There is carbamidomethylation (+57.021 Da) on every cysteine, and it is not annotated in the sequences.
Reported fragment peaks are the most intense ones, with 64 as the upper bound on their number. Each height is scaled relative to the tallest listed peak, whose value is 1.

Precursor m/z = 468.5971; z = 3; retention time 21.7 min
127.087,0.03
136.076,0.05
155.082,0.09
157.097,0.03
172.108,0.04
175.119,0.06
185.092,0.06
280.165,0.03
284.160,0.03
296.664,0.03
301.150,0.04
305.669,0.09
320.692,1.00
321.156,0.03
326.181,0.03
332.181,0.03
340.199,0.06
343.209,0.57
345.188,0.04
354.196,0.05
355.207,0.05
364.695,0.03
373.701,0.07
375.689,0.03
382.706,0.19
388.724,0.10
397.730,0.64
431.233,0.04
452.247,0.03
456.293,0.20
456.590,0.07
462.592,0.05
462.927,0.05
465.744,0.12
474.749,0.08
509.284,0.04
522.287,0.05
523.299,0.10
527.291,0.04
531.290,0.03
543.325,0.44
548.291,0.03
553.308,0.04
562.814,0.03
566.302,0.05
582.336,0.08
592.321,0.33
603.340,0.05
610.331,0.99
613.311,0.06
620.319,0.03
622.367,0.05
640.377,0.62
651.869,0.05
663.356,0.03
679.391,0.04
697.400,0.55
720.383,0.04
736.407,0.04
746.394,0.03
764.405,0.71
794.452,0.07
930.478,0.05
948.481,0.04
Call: TPRPASPGPSLPAR [99%]
Modifications: none | Chemical formula: C61H102N20O18 | Calculated mass: 1402.7681 Da | Error: +1.0 ppm | Intensity explained: 92% | Order not fixed by the main ion series: P4-A5, P12-A13
Peak labels: 127.087 = int PG-CO | 155.082 = int PG | 157.097 = int SP-CO | 172.108 = y3^2+ | 175.119 = y1 | 185.092 = int SP | 296.664 = b6-H2O^2+ | 305.669 = b6^2+ | 320.692 = y6^2+ | 326.181 = y3-NH3 | 340.199 = y7-H2O^2+ | 343.209 = y3 | 345.188 = b7-H2O^2+ | 354.196 = b7^2+ | 355.207 = b3 | 373.701 = b8-H2O^2+ | 382.706 = b8^2+ | 388.724 = y8-H2O^2+ | 397.730 = y8^2+ | 431.233 = b9^2+ | 456.293 = y4 | 462.592 = prec-H2O^3+ | 462.927 = prec-H2O^3+ iso1 | 465.744 = b10-H2O^2+ | 474.749 = b10^2+ | 509.284 = int PRPAS | 522.287 = b11-H2O^2+ | 523.299 = b5 | 531.290 = b11^2+ | 543.325 = y5 | 582.336 = a6 | 592.321 = b6-H2O | 603.340 = y12^2+ | 610.331 = b6 | 622.367 = y6-H2O | 640.377 = y6 | 651.869 = y13^2+ | 679.391 = y7-H2O | 697.400 = y7 | 736.407 = a8 | 746.394 = b8-H2O | 764.405 = b8 | 794.452 = y8 | 930.478 = b10-H2O | 948.481 = b10

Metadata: Sample details: run type: standard. Method used for fragmentation: HCD. Source: synthetic peptides.